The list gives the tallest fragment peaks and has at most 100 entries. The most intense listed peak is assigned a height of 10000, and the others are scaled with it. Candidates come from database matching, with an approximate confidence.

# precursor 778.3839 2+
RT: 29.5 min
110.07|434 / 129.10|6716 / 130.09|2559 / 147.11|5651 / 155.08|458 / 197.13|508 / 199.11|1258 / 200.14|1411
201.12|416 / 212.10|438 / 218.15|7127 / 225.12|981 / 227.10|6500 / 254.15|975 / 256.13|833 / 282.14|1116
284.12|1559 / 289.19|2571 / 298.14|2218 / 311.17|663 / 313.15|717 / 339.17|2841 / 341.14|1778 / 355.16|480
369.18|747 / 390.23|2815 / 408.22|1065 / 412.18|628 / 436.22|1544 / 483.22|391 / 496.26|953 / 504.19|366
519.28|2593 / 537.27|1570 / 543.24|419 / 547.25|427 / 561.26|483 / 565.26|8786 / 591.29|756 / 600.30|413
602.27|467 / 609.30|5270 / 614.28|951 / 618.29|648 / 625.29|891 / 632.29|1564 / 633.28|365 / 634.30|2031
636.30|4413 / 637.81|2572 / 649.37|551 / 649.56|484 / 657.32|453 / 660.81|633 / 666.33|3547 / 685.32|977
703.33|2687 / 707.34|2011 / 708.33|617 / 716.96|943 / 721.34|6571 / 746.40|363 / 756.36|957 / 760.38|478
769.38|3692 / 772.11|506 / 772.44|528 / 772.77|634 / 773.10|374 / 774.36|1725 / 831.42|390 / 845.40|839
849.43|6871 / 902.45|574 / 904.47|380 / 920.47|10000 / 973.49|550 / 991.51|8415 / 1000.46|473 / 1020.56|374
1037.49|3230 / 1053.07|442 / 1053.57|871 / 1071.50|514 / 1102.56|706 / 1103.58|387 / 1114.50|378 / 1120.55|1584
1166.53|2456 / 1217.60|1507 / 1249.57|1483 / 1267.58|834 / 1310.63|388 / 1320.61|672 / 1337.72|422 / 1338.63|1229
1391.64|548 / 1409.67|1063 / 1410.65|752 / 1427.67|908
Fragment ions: 129.10 (y1-H2O) | 130.09 (y1-NH3) | 147.11 (y1) | 155.08 (internal-GP) | 197.13 (a2) | 199.11 (internal-PE-CO) | 200.14 (y2-H2O) | 201.12 (y2-NH3) | 212.10 (internal-GGP) | 218.15 (y2) | 225.12 (b2) | 227.10 (internal-PE) | 254.15 (a3) | 282.14 (b3) | 284.12 (internal-GPE) | 289.19 (y3) | 298.14 (internal-PEA) | 311.17 (a4) | 339.17 (b4) | 341.14 (internal-GGPE) | 355.16 (internal-GPEA) | 369.18 (internal-PEAA) | 390.23 (y4) | 408.22 (a5) | 436.22 (b5) | 496.26 (y10++) | 519.28 (y5) | 537.27 (a6) | 547.25 (b6-H2O) | 565.26 (b6) | 600.30 (y12-H2O++) | 609.30 (y12++) | 618.29 (b7-H2O) | 625.29 (b13-H2O++) | 634.30 (y6) | 636.30 (b7) | 637.81 (y13++) | 657.32 (y14-H2O++) | 660.81 (b14-H2O++) | 666.33 (y14++) | 703.33 (y7-H2O) | 707.34 (b8) | 721.34 (y7) | 769.38 (p-H2O++) | 831.42 (y8-H2O) | 849.43 (y8) | 902.45 (y9-H2O) | 920.47 (y9) | 973.49 (y10-H2O) | 991.51 (y10) | 1037.49 (b11) | 1120.55 (y11) | 1166.53 (b12) | 1217.60 (y12) | 1249.57 (b13-H2O) | 1267.58 (b13) | 1320.61 (b14-H2O) | 1391.64 (b15-H2O)
Putative peptide: (pyro)-QLGGPEAAKSDETAAK [0.99]
Elemental formula: C65H106N18O26
Calculated monoisotopic mass: 1554.7526 Da
Error: +0.4 ppm
Bonds covered: 14 of 15
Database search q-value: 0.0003
Protein match: Heat shock protein beta-1 (HSPB1, P04792)
Position in protein: 190-205
Protein's organism: Homo sapiens

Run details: Species in the dataset: Escherichia coli and Homo sapiens. Sample conditions: strain: A549; material: cells. The peptides under study were measured in the absence of a protease digestion step. Instrument: Orbitrap Exploris 480; fragmentation: HCD.